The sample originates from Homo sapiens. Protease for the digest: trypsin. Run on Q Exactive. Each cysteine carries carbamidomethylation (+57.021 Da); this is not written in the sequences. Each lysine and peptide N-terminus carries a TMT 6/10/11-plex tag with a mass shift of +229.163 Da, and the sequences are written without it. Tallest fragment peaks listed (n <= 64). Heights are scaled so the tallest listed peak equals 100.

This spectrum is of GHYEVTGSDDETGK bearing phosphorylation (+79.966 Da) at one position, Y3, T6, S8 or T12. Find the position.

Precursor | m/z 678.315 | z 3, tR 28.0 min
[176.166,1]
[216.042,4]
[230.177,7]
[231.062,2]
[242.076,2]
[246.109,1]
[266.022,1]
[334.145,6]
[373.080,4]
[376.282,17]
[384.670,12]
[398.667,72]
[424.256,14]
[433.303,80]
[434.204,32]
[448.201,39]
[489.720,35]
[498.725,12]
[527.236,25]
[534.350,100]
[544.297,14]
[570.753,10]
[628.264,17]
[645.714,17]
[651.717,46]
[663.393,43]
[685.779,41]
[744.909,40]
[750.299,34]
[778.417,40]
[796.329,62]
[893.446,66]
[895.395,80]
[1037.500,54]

The evidence from b4++ at 398.667, b5++ at 448.201 and b5 at 895.395 fits Y3 and not T6. It is Y3, and not S8, that fits b4++ at 398.667, b5 at 895.395 and y8 at 1037.500. It is Y3, and not T12, that fits b4++ at 398.667, y3 at 534.350 and b5 at 895.395. Modified at Y3: GHY[Phospho]EVTGSDDETGK.

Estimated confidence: 99%
Labelled peaks:
433.303,y2
534.350,y3
663.393,y4
778.417,y5
893.446,y6
1037.500,y8
424.256,b2
334.145,b3++
796.329,b4
398.667,b4++
895.395,b5
448.201,b5++
498.725,b6++
527.236,b7++
570.753,b8++
628.264,b9++
685.779,b10++
750.299,b11++
489.720,b6-H2O++
231.062,int DD
246.109,int TGS
373.080,int Y[Phospho]E
216.042,Y(ph) immonium